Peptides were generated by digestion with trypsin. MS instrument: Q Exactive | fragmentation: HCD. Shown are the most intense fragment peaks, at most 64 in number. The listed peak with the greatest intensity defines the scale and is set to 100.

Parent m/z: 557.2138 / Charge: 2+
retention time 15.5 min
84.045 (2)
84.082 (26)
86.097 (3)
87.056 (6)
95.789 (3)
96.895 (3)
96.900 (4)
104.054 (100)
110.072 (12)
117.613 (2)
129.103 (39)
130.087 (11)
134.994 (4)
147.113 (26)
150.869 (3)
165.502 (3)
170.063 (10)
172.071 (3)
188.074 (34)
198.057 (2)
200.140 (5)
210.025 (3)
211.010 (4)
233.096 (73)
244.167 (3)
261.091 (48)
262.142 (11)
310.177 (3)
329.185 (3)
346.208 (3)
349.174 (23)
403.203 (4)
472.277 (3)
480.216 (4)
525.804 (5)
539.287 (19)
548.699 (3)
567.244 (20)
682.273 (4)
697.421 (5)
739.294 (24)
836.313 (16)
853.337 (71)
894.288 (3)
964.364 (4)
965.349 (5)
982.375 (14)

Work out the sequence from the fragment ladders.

The precursor sits at m/z 557.2138 with charge 2+, so the neutral mass is 1112.413 Da.

The y-ion series, read from the C-terminus, with a start of 19.018 (water plus a proton):
y1 147.113: +128.095 = K
y2 262.142: +115.029 = D
y3 349.174: +87.032 = S
y4 480.216: +131.042 = M
y5 567.244: +87.028 = S
y6 682.273: +115.029 = D
y7 739.294: +57.021 = G
y8 853.337: +114.043 = N
y9 982.375: +129.038 = E
Beyond the last y ion, up to the whole peptide (MH+): 131.05 = M

MENGDSMSDK matches; calculated mass 1112.411 Da.

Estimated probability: 0.99
Matched peaks:
84.05	immonium E-H2O
84.08	immonium K-NH3
87.06	immonium N
104.05	immonium M
129.10	y(1)-H2O+
130.09	y(1)-NH3+
147.11	y(1)+
172.07	internal NG
233.10	a(2)+
261.09	b(2)+
262.14	y(2)+
349.17	y(3)+
480.22	y(4)+
548.70	p-NH3++
567.24	y(5)+
682.27	y(6)+
739.29	y(7)+
836.31	y(8)-NH3+
853.34	y(8)+
964.36	y(9)-H2O+
965.35	y(9)-NH3+
982.38	y(9)+